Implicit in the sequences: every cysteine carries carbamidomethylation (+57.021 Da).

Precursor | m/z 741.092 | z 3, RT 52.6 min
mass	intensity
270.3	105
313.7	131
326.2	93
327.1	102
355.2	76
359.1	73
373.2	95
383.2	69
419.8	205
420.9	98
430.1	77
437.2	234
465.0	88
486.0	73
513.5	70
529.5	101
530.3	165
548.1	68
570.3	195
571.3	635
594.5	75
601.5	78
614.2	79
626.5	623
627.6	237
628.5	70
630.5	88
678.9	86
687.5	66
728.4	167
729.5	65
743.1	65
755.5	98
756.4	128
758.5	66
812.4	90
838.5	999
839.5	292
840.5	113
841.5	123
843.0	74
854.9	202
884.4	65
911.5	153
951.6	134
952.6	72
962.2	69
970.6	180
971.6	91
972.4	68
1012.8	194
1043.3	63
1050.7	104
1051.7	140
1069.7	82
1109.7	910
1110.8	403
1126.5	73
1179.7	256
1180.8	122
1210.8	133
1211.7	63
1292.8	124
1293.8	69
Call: GGSPGDLFVVIEVIPDPILKR
Estimated confidence: 90%
Runners-up: -
PTMs: none
Chemical formula: C103H169N25O29
Matched intensity: 39%
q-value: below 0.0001
Assigned peaks: 313.7 y5²⁺; 419.8 y7²⁺; 465.0 y12³⁺ or b10²⁺; 529.5 y4; 626.5 y5; 627.6 y5 iso1; 687.5 y12-H2O²⁺; 812.4 b9-H2O; 838.5 y7; 839.5 y7 iso1; 911.5 b10-H2O; 951.6 y8; 952.6 y8 iso1; 962.2 y17²⁺; 1050.7 y9; 1179.7 y10; 1180.8 y10 iso1; 1292.8 y11; 1293.8 y11 iso1

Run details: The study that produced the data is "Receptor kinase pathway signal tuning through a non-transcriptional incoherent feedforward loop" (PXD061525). The sample material stems from Arabidopsis thaliana. The study asks how CLE45 peptide signalling through the receptor kinase BAM3 regulates its downstream effector MAKR5 in Arabidopsis vascular development. MAKR5-GFP was immunoprecipitated from wild-type or bam3-2 backgrounds after mock or CLE45 treatment in three experiments (roots, seedlings, VISUAL-assay cotyledons). Interactors and MAKR5 phosphorylation were analysed by LC-MS/MS. Sample conditions: treatment: CLE45 peptide; material: roots; dose: 20 nM; time: 3 h treatment; extract: anti-GFP immunoprecipitate, gel lane 15-250 kDa. Cleavage enzyme: trypsin. The measurements were made on Orbitrap Fusion. Fragment m/z values are accurate only to about 0.5.